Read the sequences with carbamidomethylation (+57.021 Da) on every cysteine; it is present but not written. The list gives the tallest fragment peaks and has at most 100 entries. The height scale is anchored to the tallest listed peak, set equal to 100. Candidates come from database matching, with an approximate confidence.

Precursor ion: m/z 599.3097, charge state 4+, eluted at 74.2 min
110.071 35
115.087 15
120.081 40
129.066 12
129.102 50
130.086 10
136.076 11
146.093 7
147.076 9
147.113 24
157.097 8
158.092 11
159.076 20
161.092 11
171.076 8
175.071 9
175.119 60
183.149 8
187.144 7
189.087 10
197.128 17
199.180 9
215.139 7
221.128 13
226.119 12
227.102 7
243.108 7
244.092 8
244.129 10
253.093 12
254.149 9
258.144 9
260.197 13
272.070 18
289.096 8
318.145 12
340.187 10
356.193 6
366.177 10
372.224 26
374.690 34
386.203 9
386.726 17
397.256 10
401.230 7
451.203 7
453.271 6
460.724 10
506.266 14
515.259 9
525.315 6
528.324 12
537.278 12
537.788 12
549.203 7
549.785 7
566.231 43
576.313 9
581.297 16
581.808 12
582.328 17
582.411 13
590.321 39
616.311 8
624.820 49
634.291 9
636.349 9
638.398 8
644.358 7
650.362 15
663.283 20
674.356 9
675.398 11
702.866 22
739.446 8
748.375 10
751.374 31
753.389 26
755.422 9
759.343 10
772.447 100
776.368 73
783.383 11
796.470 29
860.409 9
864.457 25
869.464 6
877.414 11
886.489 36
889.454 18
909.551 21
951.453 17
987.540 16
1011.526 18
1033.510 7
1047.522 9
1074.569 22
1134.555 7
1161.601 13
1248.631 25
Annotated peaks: y1 at 147.113; y3 at 372.224; y4 at 528.324; y5 at 675.398; y6 at 772.447; y6 2+ at 386.726; y7 at 886.489; y8 at 987.540; y9 at 1074.569; y9 2+ at 537.788; y10 at 1161.601; y11 at 1248.631; y11 2+ at 624.820; y12 2+ at 674.356; y13 2+ at 702.866; y14 2+ at 753.389; b4 at 451.203; b5 at 566.231; b6 at 663.283; b7 at 776.368; b8 at 889.454; b10 at 1047.522; y1-H2O at 129.102; y1-NH3 at 130.086; y2-NH3 at 258.144; y6-NH3 at 755.422; y7-NH3 at 869.464; y11-NH3 2+ at 616.311; b5-NH3 at 549.203; b7-NH3 at 759.343; b10-H2O 2+ at 515.259; a2 at 158.092; a7 at 748.375; int SS-CO at 147.076; int GV at 157.097; int TG at 159.076; int ST-CO at 161.092; int ST-H2O at 171.076; int SS at 175.071; int LT-CO at 187.144; int ST at 189.087; int LT-H2O at 197.128; int LT at 215.139; int PQ at 226.119; int GVS at 244.129; int HD at 253.093; int PFR at 401.230; H immonium at 110.071; F immonium at 120.081
Top hit: NAQHDPLLTGVSSSTNPFRPQK - almost certain
Modifications: none
Monoisotopic mass: 2393.2088 Da
Error: +0.4 ppm
Explained intensity: 58%
Bonds covered: 17 of 21
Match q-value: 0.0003
Precursor neutral mass: 2393.210 Da
Stretches of unproven order: N1-H4, P20-Q21

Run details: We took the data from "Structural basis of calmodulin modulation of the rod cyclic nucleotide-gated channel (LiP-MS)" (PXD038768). Source organism: Bos taurus. The peptides come from proteins digested with trypsin. Note that the data were acquired on Orbitrap Exploris 480 with HCD fragmentation.